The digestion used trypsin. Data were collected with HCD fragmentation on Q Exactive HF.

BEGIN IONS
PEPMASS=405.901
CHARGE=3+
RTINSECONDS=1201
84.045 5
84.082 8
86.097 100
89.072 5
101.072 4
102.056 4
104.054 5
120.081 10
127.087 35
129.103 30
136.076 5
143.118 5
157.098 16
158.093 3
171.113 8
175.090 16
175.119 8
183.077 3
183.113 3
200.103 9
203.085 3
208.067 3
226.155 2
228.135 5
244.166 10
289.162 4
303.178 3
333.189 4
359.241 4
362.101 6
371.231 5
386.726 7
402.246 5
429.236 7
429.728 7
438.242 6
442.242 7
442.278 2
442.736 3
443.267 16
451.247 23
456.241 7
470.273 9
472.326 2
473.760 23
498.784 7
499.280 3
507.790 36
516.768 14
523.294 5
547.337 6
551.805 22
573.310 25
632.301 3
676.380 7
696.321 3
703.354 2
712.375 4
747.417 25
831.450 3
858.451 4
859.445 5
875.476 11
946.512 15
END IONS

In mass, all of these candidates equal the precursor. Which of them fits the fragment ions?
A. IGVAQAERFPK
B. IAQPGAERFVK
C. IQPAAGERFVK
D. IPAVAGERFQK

Final answer: A, IGVAQAERFPK.

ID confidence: 99%
Interpreted peaks: 84.045 immonium E-H2O | 84.082 immonium K-NH3 | 86.097 immonium L/I | 101.072 immonium Q | 102.056 immonium E | 120.081 immonium F | 129.103 y1-H2O | 143.118 a2 | 157.098 int. GV | 171.113 b2 | 200.103 int. AQ | 226.155 y2-H2O | 228.135 int. GVA | 244.166 y2 | 429.236 y7-H2O(2+) | 429.728 y7-NH3(2+) | 438.242 y7(2+) | 473.760 y8(2+) | 523.294 y9(2+) | 547.337 y4 | 551.805 y10(2+) | 676.380 y5 | 747.417 y6 | 858.451 y7-NH3 | 875.476 y7 | 946.512 y8